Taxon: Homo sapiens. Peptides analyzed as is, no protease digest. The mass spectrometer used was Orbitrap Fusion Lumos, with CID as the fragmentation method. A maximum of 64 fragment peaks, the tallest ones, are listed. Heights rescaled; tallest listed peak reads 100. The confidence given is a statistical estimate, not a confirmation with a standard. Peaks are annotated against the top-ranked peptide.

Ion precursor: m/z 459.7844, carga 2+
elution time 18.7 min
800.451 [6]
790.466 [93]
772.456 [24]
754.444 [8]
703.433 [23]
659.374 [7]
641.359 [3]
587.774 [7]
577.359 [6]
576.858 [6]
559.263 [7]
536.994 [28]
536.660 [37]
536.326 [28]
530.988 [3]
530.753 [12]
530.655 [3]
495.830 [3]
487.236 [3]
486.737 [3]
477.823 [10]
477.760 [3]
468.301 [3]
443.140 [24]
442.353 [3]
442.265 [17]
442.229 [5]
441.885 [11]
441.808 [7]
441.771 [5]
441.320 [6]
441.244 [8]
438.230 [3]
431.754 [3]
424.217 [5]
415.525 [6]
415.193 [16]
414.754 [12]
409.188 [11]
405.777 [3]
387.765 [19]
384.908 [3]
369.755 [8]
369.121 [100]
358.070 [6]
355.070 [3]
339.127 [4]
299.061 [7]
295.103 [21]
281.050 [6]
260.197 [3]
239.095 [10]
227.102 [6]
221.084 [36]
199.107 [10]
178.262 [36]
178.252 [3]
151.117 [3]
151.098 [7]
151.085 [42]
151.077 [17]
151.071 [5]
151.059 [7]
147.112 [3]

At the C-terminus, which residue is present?
Lysine (K).

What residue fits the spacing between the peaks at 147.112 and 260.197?
The residue matching the gap of 113.085 is leucine or isoleucine (L/I), residue mass 113.084.

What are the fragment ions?
mz,ion
147.112,y1
260.197,y2
703.433,y7
790.466,y8
659.374,b7
772.456,b8
199.107,b2-NH3
641.359,b7-H2O
754.444,b8-H2O

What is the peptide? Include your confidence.
KSGTTIALK (fairly confident)